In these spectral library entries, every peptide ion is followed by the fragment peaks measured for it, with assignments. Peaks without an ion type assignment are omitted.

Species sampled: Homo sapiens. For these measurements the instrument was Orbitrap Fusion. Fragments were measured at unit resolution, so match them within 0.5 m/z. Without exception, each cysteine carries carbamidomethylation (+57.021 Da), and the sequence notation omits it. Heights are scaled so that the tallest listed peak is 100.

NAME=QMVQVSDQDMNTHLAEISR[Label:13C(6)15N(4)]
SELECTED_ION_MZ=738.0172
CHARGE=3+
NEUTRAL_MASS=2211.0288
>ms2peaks
167.07 | 80 <y1-H2O+>
185.06 | 99 <y1+>
232.11 | 45 <a2+>
242.10 | 57 <b2-H2O+>
260.06 | 56 <b2+>
272.10 | 68 <y2+>
342.14 | 54 <b3-NH3+>
359.18 | 68 <b3+>
385.22 | 67 <y3+>
514.25 | 46 <y4+>
585.28 | 100 <y5+>
698.43 | 80 <y6+>
699.44 | 44 <y6+ isotope>
805.54 | 39 <b14-H2O++ or y14-NH3++>
814.51 | 87 <b14++>
835.44 | 80 <y7+>
836.36 | 54 <y7+ isotope>
863.49 | 53 <y15++>
918.56 | 39 <y16-H2O++ or y8-H2O+>
936.46 | 44 <y8+>
977.41 | 34 <y17++>
1014.51 | 36 <b18++>
1050.48 | 64 <y9+>
1181.50 | 43 <y10+>
1296.53 | 34 <y11+>
ID confidence: 0.99

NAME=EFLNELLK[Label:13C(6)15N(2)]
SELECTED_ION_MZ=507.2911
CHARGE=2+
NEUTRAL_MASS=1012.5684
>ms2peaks
101.99 | 12 <a1+>
120.07 | 100 <imm(F)>
137.10 | 59 <y1-H2O+>
155.03 | 64 <y1+>
249.09 | 67 <a2+>
259.07 | 14 <b2-H2O+>
268.18 | 51 <y2+>
277.07 | 13 <b2+>
372.13 | 8 <b3-H2O+>
381.25 | 28 <y3+>
492.27 | 13 <y4-H2O+>
510.29 | 27 <y4+>
511.35 | 9 <y4+ isotope>
607.35 | 23 <y5-NH3+>
615.18 | 24 <b5-H2O+>
624.38 | 87 <y5+>
625.35 | 26 <y5+ isotope>
720.37 | 9 <y6-NH3+>
737.41 | 66 <y6+>
738.41 | 22 <y6+ isotope>
ID confidence: 0.99

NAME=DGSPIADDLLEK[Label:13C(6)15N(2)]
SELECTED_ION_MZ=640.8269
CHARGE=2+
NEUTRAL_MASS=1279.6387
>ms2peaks
137.07 | 30 <y1-H2O+>
155.11 | 23 <y1+>
173.04 | 38 <b2+>
242.08 | 19 <b3-H2O+>
260.05 | 17 <b3+>
266.16 | 19 <y2-H2O+>
284.13 | 27 <y2+>
397.23 | 34 <y3+>
510.37 | 25 <y4+>
511.30 | 42 <y9++>
625.33 | 31 <y5+>
638.28 | 13 <b7-H2O+>
740.36 | 18 <y6+>
811.37 | 100 <y7+>
812.36 | 41 <y7+ isotope>
924.45 | 57 <y8+>
925.43 | 30 <y8+ isotope>
1021.51 | 37 <y9+>
1022.48 | 23 <y9+ isotope>
ID confidence: 0.99

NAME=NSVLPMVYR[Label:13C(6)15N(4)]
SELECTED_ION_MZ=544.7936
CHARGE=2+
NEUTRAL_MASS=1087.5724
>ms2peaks
136.07 | 5 <imm(Y)>
174.04 | 17 <a2+>
184.17 | 12 <b2-H2O+>
185.09 | 26 <y1+>
202.04 | 22 <b2+>
273.05 | 5 <a3+>
283.07 | 24 <b3-H2O+>
301.12 | 36 <b3+>
330.14 | 6 <y2-H2O+>
338.21 | 15 <y5++>
348.11 | 4 <y2+>
447.18 | 6 <y3+>
578.25 | 7 <y4+>
657.30 | 8 <y5-H2O+>
675.32 | 100 <y5+>
676.31 | 32 <y5+ isotope>
770.38 | 5 <y6-H2O+>
788.40 | 53 <y6+>
789.42 | 20 <y6+ isotope>
887.50 | 17 <y7+>
888.41 | 11 <y7+ isotope>
ID confidence: 0.99